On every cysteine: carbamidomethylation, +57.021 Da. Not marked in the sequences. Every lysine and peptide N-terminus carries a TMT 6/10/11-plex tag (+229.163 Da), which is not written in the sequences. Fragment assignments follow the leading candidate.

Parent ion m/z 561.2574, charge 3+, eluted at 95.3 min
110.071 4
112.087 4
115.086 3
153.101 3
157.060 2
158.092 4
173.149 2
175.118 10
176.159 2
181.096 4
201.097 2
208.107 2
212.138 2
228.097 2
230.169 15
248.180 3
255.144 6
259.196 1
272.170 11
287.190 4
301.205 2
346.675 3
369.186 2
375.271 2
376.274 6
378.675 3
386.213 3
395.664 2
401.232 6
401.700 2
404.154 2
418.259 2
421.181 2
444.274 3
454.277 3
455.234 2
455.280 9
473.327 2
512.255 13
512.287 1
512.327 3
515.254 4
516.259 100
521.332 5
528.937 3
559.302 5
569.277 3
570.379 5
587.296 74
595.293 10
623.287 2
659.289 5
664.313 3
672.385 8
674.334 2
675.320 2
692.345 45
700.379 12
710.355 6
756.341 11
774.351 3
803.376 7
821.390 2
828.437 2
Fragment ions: 175.118 = y1+ +R, 272.170 = y2+ +P, 386.213 = y3+ +N, 287.190 = b1+ +G, 401.232 = b2+ +N, 516.259 = b3+ +D, 587.296 = b4+ +A, 700.379 = b5+ +I, 828.437 = b6+ +Q, 158.092 = y1-NH3+, 255.144 = y2-NH3+, 369.186 = y3-NH3+, 455.234 = y4-H3PO4+, 512.255 = y5-H3PO4+, 659.289 = y6-H3PO4+, 756.341 = y7-H3PO4+, 378.675 = y7-H3PO4++, 259.196 = a1+, 559.302 = a4+, 672.385 = a5+, 112.087 = imm(R-NH3), 230.169 = tag ion
Match: GNDAIQPM(ox)GS(ph)NPR
Est. probability: 0.99
Mods: oxidation on M8 and phosphorylation on S10
Formula: C62[13C]4H110N20[15N]O26PS
Theoretical neutral mass: 1680.7494 Da
Mass error: +0.6 ppm
Intensity explained: 63%
Bonds covered: 9 of 12
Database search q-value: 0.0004
From protein: Uncharacterized protein (CHLRE_17g723950v5, A0A2K3CQJ3)
Location: 559-571
Organism: Chlamydomonas reinhardtii
Observed mass: 1680.750 Da

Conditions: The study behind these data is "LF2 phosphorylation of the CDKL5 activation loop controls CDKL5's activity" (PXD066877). Sample species: Chlamydomonas reinhardtii. The study asks how the kinase CDKL5 (LF5) is activated by LF2 and how its loss changes cilia in Chlamydomonas. Purified flagella from wild type and lf5 mutant cells, along with CDKL5 mutant and rescued strains, were compared by TMT-labelled proteomics and phosphoproteomics. Each run holds a TMT mix of several strains. The sample: method: TMT 6-plex, Q Exactive Plus. The digesting enzyme was trypsin. Note that fragmentation was by HCD.